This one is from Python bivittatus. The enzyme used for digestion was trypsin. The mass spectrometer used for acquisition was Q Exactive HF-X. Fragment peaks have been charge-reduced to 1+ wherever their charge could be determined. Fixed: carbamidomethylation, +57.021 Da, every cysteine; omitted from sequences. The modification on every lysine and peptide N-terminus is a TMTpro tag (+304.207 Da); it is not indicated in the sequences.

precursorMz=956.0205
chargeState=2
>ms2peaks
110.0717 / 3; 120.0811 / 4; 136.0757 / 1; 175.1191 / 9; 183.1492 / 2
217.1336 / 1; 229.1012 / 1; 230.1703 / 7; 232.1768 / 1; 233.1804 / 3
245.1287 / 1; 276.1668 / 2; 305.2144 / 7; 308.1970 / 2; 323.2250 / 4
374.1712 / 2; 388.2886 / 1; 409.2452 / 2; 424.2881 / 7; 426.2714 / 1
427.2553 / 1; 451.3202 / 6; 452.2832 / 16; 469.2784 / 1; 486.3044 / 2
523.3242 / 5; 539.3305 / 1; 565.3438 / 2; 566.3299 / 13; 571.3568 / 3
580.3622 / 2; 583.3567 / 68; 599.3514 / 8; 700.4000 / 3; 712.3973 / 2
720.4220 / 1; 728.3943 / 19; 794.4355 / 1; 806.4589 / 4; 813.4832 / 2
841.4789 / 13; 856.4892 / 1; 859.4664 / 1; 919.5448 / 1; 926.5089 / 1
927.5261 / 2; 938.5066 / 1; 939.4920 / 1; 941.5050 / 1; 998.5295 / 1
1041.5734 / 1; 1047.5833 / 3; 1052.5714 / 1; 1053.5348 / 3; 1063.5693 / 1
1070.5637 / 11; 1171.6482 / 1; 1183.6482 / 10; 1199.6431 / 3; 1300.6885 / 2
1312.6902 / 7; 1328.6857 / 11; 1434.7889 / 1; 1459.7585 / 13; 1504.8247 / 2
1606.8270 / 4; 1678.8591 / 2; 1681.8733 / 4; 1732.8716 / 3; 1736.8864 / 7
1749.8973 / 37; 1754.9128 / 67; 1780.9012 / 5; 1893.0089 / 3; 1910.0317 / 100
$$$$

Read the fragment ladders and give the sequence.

Charge 2+ and m/z 956.0205 put the neutral mass of the precursor at 1910.026 Da.

The y ladder begins at 19.018 (water plus a proton) and is read from the C-terminus:
y1 175.1191: +156.1013 = R
y2 276.1668: +101.0477 = T
y4 486.3044: +210.1376 = a gap, perhaps L/I + P
y5 583.3567: +97.0523 = P
y6 712.3973: +129.0406 = E
y7 859.4664: +147.0691 = F
y9 1070.5637: +211.0973 = a gap, perhaps N + P
y10 1183.6482: +113.0845 = L/I
y11 1312.6902: +129.0420 = E
y12 1459.7585: +147.0683 = F
Remainder from the last y ion to MH+: 451.28 = F with the terminal +304.21

From a start of one proton (1.007), the b ions read from the N-terminal end:
b1 452.2832: +451.2759 = F with the terminal +304.21
b2 599.3514: +147.0682 = F
b3 728.3943: +129.0429 = E
b4 841.4789: +113.0846 = L/I
b6 1052.5714: +211.0925 = a gap, perhaps N + P
b7 1199.6431: +147.0717 = F
b8 1328.6857: +129.0426 = E

Sequence with mass gaps: FFEL(211.0925 Da)FEP(210.1376 Da)TR. Mass does not tell L from I, so L stands for either.

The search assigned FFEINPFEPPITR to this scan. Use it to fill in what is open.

NP accounts for the 211.0925 gap (calc. 211.096).
PI accounts for the 210.1376 gap (calc. 210.137).
Peptide mass: 1910.026 Da (calculated).

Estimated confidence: 0.99
Matched peaks: 120.0811 immonium F; 175.1191 y1; 217.1336 int(PF-CO); 245.1287 int(PF); 276.1668 y2; 305.2144 intact tag; 308.1970 int(PPI); 374.1712 int(PFE); 409.2452 int(PPIT); 424.2881 a1; 452.2832 b1; 469.2784 y4-NH3; 486.3044 y4; 565.3438 y5-H2O; 566.3299 y5-NH3; 571.3568 a2; 583.3567 y5; 599.3514 b2; 700.4000 a3; 712.3973 y6; 728.3943 b3; 813.4832 a4; 841.4789 b4; 859.4664 y7; 939.4920 y8-NH3; 1052.5714 b6; 1053.5348 y9-NH3; 1070.5637 y9; 1171.6482 a7; 1183.6482 y10; 1199.6431 b7; 1300.6885 a8; 1312.6902 y11; 1328.6857 b8; 1459.7585 y12